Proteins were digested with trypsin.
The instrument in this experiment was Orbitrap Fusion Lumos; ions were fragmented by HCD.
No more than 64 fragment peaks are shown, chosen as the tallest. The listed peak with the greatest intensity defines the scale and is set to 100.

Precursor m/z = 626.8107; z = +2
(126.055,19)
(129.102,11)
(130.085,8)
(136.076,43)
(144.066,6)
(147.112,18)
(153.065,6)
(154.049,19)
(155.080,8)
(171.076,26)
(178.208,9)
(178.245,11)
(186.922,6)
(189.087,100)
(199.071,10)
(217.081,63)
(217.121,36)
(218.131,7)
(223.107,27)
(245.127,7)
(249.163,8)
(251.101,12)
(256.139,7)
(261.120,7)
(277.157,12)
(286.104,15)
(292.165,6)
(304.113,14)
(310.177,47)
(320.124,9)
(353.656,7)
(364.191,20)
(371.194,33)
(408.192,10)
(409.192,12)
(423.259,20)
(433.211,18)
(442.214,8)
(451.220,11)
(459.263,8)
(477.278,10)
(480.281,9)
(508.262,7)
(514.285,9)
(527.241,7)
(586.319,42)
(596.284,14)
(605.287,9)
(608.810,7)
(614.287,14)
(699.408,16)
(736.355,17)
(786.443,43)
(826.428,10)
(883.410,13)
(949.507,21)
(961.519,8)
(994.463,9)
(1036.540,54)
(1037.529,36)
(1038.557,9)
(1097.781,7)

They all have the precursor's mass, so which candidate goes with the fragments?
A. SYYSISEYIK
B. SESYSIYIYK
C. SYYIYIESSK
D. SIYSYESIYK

Result: B, SESYSIYIYK. A count of matched b and y ions gives 4 for A, 10 for B, 3 for C and 6 for D.

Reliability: confident
Fragment matches: 147.112 (y1) | 310.177 (y2) | 423.259 (y3) | 586.319 (y4) | 699.408 (y5) | 786.443 (y6) | 949.507 (y7) | 1036.540 (y8) | 217.081 (b2) | 304.113 (b3) | 129.102 (y1-H2O) | 130.085 (y1-NH3) | 292.165 (y2-H2O) | 199.071 (b2-H2O) | 286.104 (b3-H2O) | 189.087 (a2) | 223.107 (internal SY-CO) | 251.101 (internal SY) | 451.220 (internal SYSI) | 136.076 (immonium Y)